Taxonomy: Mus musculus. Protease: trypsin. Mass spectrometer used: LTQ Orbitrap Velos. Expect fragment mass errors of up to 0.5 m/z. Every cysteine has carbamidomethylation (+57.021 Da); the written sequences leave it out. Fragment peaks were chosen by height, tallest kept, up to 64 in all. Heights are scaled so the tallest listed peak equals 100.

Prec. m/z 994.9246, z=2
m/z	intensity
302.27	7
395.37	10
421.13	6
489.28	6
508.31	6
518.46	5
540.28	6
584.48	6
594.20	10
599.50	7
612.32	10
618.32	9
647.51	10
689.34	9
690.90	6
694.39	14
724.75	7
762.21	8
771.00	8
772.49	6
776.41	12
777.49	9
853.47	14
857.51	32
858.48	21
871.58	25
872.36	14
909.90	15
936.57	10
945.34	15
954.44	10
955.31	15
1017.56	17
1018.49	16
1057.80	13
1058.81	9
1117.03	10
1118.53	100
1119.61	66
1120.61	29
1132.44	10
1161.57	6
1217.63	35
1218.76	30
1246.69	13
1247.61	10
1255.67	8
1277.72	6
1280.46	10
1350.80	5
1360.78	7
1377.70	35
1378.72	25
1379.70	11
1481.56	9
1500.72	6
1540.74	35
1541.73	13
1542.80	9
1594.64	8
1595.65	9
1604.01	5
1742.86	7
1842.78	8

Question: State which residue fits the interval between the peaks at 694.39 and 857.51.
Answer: The gap amounts to 163.12; the matching residue is tyrosine (Y) at residue mass 163.06.

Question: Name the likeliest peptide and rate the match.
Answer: DEGFYCVTCYDALFTK 99%

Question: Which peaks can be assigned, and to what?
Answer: {"y3": 395.37, "y4": 508.31, "y6": 694.39, "y7": 857.51, "y8": 1017.56, "y9": 1118.53, "y10": 1217.63, "y11": 1377.70, "y11 2+": 689.34, "y12": 1540.74, "y12 2+": 771.00, "b3": 302.27, "b5": 612.32, "b6": 772.49, "b9": 1132.44, "b12": 1481.56, "b13": 1594.64, "b15": 1842.78, "y11-NH3": 1360.78, "b5-H2O": 594.20, "b7-H2O": 853.47, "b8-H2O": 954.44, "a4": 421.13, "y7 iso1": 858.48, "y9 iso1": 1119.61, "y10 iso1": 1218.76, "y11 iso1": 1378.72, "y12 iso1": 1541.73, "b13 iso1": 1595.65}

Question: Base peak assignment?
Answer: For m/z 1118.53, the assignment is y9: the last 9 residues (TCYDALFTK), charge 1+.

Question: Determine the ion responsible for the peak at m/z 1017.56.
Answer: The identity of the m/z 1017.56 peak is y8: the last 8 residues (CYDALFTK), charge 1+.

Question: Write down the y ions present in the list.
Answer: y3, y4, y6, y7, y8, y9, y10, y11 and y12.

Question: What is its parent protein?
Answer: Four and a half LIM domains 4 (Fhl4, Q8CDC8), residues 144 to 159.